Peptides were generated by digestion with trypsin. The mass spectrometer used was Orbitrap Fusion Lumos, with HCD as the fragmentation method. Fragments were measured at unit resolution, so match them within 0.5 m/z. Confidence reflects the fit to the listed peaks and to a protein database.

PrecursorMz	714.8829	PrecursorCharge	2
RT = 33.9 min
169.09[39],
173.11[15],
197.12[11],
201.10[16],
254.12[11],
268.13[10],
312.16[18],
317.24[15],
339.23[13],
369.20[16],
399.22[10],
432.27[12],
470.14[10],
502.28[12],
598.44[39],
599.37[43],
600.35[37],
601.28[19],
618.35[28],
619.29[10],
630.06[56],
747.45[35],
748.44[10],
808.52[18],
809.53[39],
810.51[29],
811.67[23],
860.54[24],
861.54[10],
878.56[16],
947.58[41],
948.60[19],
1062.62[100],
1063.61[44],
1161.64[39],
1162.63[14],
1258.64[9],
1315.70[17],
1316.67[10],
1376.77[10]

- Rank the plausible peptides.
  1) IGPVDSLESVDAVK	99%

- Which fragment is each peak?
  y3 at 317.24, y4 at 432.27, y6 at 618.35, y7 at 747.45, y8 at 860.54, y9 at 947.58, y10 at 1062.62, y11 at 1161.64, y12 at 1258.64, y12^2 at 630.06, y13 at 1315.70, b3 at 268.13, a4 at 339.23, y6+i at 619.29, y7+i at 748.44, y8+i at 861.54, y9+i at 948.60, y10+i at 1063.61, y11+i at 1162.63, y13+i at 1316.67

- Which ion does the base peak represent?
  At m/z 1062.62: y10, corresponding to the last 10 residues (DSLESVDAVK), charge 1+.